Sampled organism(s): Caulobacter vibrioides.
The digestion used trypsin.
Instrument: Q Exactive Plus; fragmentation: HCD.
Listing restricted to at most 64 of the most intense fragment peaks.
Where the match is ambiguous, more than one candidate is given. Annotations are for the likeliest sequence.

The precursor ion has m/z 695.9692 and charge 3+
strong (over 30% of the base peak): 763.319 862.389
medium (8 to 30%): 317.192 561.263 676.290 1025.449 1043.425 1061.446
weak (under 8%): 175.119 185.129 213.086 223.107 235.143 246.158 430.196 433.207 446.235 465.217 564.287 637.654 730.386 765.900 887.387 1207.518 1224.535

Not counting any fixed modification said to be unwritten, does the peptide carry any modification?
Yes (carbamidomethylation on C8).

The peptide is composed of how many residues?
Length: 19 residues.

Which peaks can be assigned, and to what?
175.119 = y1 | 246.158 = y2 | 317.192 = y3 | 446.235 = y4 | 465.217 = b5 | 561.263 = y5 | 564.287 = b6 | 676.290 = y6 | 763.319 = y7 | 862.389 = y8 | 887.387 = b8 | 1025.449 = y9 | 1043.425 = b10-18 | 1061.446 = b10

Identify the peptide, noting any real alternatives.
{"VGNGHVYC[+57.0215]SSYVSDDEAAR": 0.99}

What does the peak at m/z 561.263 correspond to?
m/z 561.263 represents y5, namely the last 5 residues (DEAAR), charge 1+.